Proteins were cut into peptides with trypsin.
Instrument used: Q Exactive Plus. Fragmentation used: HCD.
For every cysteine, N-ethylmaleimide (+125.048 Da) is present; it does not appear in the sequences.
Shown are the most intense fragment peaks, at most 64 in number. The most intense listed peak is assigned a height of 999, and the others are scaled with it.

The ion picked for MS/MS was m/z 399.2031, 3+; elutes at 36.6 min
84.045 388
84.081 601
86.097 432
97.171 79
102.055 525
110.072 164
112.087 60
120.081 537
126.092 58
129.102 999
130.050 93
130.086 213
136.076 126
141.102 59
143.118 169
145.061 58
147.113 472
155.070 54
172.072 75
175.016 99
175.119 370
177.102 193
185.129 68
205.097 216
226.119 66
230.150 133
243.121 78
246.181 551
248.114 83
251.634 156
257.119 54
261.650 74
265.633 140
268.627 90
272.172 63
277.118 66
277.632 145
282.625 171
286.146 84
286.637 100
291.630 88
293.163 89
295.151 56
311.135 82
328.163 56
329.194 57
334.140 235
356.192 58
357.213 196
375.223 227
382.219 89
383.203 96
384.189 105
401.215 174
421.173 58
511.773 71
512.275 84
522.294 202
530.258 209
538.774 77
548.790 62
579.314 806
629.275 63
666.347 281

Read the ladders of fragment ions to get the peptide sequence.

Precursor m/z 399.2031 at 3+ works out to 1194.587 Da neutral mass.

We read the y series from the C-terminus, starting from water plus a proton (19.018):
y1 147.113: +128.095 = K
y2 246.181: +99.068 = V
y3 375.223: +129.042 = E
y4 522.294: +147.071 = F
y5 579.314: +57.020 = G
y6 666.347: +87.033 = S
How far from the last y ion to MH+? 529.25 = a gap (residues unknown)

b series, N-terminal end first, starting from the mass of a proton (1.007):
b2 230.150: +229.143 = maybe K + T; order not shown
b4 401.215: +171.065 = maybe G + N; order not shown
b5 530.258: +129.043 = E

From these steps alone: {229.143}{171.065}ESGFEVK.

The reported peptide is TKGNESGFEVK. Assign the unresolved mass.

229.143 Da is TK, whose residues add up to 229.143.
171.065 Da is GN, whose residues add up to 171.064.
The peptide's calculated mass is 1194.588 Da.

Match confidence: 0.99
Identified fragments: imm(E-H2O) at 84.045; imm(K-NH3) at 84.081; imm(E) at 102.055; imm(F) at 120.081; y1-H2O at 129.102; y1-NH3 at 130.086; y1 at 147.113; b2 at 230.150; y2 at 246.181; b5-NH3++ at 257.119; y4++ at 261.650; b5++ at 265.633; int(GFE) at 334.140; y3-H2O at 357.213; y3 at 375.223; b4-H2O at 383.203; b4-NH3 at 384.189; b4 at 401.215; int(ESGF) at 421.173; y4 at 522.294; b5 at 530.258; y10-H2O++ at 538.774; y5 at 579.314; y6 at 666.347